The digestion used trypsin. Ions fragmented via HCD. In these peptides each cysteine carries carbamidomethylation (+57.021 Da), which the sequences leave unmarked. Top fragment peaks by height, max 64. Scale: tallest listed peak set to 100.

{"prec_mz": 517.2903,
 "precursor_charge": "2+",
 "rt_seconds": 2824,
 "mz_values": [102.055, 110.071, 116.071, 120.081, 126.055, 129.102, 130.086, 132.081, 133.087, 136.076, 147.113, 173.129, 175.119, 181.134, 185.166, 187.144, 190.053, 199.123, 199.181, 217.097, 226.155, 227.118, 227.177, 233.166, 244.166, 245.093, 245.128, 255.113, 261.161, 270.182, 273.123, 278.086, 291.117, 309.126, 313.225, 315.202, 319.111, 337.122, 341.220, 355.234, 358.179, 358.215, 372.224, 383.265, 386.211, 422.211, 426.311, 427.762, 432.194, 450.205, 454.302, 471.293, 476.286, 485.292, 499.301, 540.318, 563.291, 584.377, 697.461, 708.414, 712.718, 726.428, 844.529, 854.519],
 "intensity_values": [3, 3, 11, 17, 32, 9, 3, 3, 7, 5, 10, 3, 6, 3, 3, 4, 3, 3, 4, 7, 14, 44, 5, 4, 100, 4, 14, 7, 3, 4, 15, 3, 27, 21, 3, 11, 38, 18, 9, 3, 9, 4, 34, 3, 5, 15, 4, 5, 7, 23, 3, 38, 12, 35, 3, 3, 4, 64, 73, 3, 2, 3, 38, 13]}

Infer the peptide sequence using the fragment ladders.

Converting the precursor at m/z 517.2903 (2+) to neutral mass gives 1032.566 Da.

y ions, from the C-terminus, starting at water plus a proton (19.018):
y1 147.113: +128.095 = K
y2 244.166: +97.053 = P
y3 315.202: +71.036 = A
y4 372.224: +57.022 = G
y5 471.293: +99.069 = V
y6 584.377: +113.084 = L/I
y7 697.461: +113.084 = L/I
y8 844.529: +147.068 = F
From the end of the y ladder to the whole peptide (MH+): 189.04 = M(+15.99) with the terminal +42.01

Start at 1.007 (a proton) and follow the b series from the N-terminus:
b1 190.053: +189.046 = M(+15.99) with the terminal +42.01
b2 337.122: +147.069 = F
b3 450.205: +113.083 = L/I
b4 563.291: +113.086 = L/I

We match the spectrum to (ac)-M(ox)FLLVGAPK, calculated mass 1032.568 Da. The ladders do not distinguish L from I.

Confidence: near certain
Matched peaks:
m/z 244.166: y2
m/z 697.461: y7
m/z 584.377: y6
m/z 471.293: y5
m/z 844.529: y8
m/z 319.111: b2-H2O
m/z 485.292: parent-CH4SO^2
m/z 372.224: y4
m/z 450.205: b3
m/z 309.126: a2
m/z 337.122: b2
m/z 120.081: immonium F
m/z 422.211: a3
m/z 273.123: b2-CH4SO
m/z 226.155: y2-H2O
m/z 315.202: y3
m/z 147.113: y1
m/z 129.102: y1-H2O
m/z 341.220: int LVGA
m/z 432.194: b3-H2O
m/z 227.177: int LL
m/z 199.181: int LL-CO
m/z 270.182: int LVG
m/z 563.291: b4
m/z 233.166: int FL-CO
m/z 261.161: int FL
m/z 383.265: int LLVG
m/z 190.053: b1
m/z 130.086: y1-NH3